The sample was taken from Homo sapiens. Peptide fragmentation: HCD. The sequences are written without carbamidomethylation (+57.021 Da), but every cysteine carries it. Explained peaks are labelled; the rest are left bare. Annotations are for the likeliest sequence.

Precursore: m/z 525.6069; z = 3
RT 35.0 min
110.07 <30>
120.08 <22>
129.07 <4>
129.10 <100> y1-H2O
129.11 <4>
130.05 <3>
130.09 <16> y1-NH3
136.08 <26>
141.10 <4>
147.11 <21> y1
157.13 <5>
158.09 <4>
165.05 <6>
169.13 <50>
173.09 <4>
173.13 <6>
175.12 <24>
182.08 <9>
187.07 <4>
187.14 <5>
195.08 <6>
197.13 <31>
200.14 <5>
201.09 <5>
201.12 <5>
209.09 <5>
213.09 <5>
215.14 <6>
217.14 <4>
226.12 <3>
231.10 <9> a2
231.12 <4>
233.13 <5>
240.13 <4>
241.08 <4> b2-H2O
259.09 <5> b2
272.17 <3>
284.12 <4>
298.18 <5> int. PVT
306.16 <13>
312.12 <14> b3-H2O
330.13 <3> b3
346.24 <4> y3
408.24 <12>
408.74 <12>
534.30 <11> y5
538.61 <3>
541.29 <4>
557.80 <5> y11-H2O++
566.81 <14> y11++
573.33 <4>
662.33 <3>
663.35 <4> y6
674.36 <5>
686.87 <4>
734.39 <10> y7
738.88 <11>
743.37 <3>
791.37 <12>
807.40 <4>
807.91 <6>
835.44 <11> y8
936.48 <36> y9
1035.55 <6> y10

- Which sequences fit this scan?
  EEALPVTTAEGMAKK
Confidence in the match: 99%
Next best: none

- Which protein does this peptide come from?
  Histone H1.10 (H1-10, Q92522), residues 6 to 20.

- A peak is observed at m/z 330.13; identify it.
  The peak at m/z 330.13 is b3: the first 3 residues (EEA), charge 1+.